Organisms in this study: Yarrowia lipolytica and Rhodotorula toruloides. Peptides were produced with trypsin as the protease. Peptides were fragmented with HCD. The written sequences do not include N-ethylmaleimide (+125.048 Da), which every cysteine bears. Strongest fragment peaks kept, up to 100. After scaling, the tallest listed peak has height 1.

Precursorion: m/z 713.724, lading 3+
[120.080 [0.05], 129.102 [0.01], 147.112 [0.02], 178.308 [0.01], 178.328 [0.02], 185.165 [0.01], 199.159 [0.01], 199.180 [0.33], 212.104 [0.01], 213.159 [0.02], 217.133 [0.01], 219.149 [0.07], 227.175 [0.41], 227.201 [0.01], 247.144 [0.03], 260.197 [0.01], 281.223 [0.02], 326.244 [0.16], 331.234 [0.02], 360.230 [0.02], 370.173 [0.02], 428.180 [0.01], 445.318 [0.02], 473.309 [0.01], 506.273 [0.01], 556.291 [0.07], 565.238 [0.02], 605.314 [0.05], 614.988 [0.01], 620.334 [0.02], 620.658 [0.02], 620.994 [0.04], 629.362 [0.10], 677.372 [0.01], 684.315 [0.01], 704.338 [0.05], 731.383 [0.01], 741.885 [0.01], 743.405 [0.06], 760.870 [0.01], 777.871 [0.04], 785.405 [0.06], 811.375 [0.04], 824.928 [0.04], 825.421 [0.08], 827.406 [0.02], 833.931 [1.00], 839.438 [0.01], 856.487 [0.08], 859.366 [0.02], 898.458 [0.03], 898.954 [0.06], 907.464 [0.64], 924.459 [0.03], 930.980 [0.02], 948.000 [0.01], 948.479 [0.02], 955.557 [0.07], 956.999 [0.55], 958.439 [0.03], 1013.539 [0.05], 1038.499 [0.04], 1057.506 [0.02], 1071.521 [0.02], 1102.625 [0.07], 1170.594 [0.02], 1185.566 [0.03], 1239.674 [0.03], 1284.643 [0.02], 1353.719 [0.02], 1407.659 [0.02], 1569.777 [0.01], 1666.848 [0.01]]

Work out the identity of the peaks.
147.11 -> y1; 260.20 -> y2; 331.23 -> y3; 629.36 -> y6; 743.41 -> y7; 856.49 -> y8; 955.56 -> y9; 1102.63 -> y10; 1239.67 -> y11; 1353.72 -> y12; 677.37 -> y12 2+; 741.89 -> y13 2+; 785.41 -> y14 2+; 1666.85 -> y15; 833.93 -> y15 2+; 907.46 -> y16 2+; 605.31 -> y16 3+; 957.00 -> y17 2+; 1013.54 -> y18 2+; 227.18 -> b2; 326.24 -> b3; 473.31 -> b4; 129.10 -> y1-H2O; 824.93 -> y15-H2O 2+; 825.42 -> y15-NH3 2+; 898.46 -> y16-H2O 2+; 898.95 -> y16-NH3 2+; 948.00 -> y17-H2O 2+; 948.48 -> y17-NH3 2+; 839.44 -> b15-NH3 2+; 199.18 -> a2; 445.32 -> a4; 185.17 -> internal-LV-CO; 212.10 -> internal-NP; 213.16 -> internal-LV; 219.15 -> internal-VF-CO; 247.14 -> internal-VF; 360.23 -> internal-LVF; 370.17 -> internal-PSNA; 428.18 -> internal-PSEN; 565.24 -> internal-PSENH; 120.08 -> imm F

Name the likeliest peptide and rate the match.
LLVFPSENHFVLNPSNAIK
Estimated probability: 99%